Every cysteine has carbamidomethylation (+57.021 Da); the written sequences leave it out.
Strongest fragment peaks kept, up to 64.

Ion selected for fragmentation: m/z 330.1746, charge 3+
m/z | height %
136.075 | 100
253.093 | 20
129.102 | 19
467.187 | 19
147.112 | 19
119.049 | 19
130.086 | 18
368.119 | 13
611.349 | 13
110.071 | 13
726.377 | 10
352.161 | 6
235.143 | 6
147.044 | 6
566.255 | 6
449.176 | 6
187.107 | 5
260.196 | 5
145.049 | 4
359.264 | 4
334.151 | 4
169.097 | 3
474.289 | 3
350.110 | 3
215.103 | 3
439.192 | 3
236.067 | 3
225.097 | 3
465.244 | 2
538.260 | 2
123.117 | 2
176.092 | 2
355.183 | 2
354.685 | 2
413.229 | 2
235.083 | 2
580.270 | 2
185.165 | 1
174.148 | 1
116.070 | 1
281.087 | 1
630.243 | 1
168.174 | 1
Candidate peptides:
1) YVDHDVLK | secure
Molecular formula: C45H69N11O14
Calculated monoisotopic mass: 987.5025 Da
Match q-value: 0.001
Measured neutral mass: 987.502 Da
Residues whose order the peaks leave open: none
Labelled peaks: 110.071 -> immonium H | 129.102 -> y1-H2O | 130.086 -> y1-NH3 | 136.075 -> immonium Y | 147.112 -> y1 | 187.107 -> VD-CO internal | 215.103 -> VD internal | 225.097 -> DH-CO internal | 235.143 -> a2 | 253.093 -> DH internal | 260.196 -> y2 | 352.161 -> VDH internal | 354.685 -> y6-H2O(2+) | 355.183 -> y6-NH3(2+) | 359.264 -> y3 | 368.119 -> DHD internal | 413.229 -> y7(2+) | 465.244 -> HDVL internal | 467.187 -> VDHD internal | 474.289 -> y4 | 611.349 -> y5 | 630.243 -> b5 | 726.377 -> y6

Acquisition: The protease here was trypsin. The measurements were made on Q Exactive. Where isotope peaks gave a fragment's charge, it was converted to its singly charged m/z.